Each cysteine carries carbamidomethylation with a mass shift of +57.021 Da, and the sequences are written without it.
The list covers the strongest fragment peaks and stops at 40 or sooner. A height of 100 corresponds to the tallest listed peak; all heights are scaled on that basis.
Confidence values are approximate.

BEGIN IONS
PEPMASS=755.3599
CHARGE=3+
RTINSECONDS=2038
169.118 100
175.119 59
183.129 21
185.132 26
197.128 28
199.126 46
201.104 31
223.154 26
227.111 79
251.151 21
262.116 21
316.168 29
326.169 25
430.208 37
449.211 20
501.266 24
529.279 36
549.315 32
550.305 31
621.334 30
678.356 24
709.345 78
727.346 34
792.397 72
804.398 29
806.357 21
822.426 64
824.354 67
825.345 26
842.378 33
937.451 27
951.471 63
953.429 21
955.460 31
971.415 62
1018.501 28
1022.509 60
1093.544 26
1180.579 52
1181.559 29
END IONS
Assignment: KYDADSSGFISAAELCNFLR (prob. 0.99)
PTMs: only the fixed ones
Calculated mass: 2263.0579 Da
Error: -0.0 ppm
Bond coverage: 9 of 19
From protein: Secretagogin (Scgn, Q91WD9)
Position in protein: 116-135
Organism: Mus musculus
Observed mass: 2263.058 Da
Order not fixed by the main ion series: K1-F9, N17-L19
Fragment matches:
m/z 175.119: y1
m/z 549.315: y4
m/z 709.345: y5
m/z 822.426: y6
m/z 951.471: y7
m/z 1022.509: y8
m/z 1093.544: y9
m/z 1180.579: y10
m/z 971.415: b9
Another precursor seems to contribute: HIADLAGNPEVILPVPAFNVINGGSHAGNK, 4+, precursor 756.16. Ions: b2 251.151, b6 621.334, b7 678.356, y8 727.346, b8 792.397, b10 1018.501

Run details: Species sampled: Mus musculus. Experimental condition: strain: C57BL/6J; material: retina; extract: global proteome (no glycan enrichment). The protease here was trypsin. Measured on LTQ Orbitrap Velos.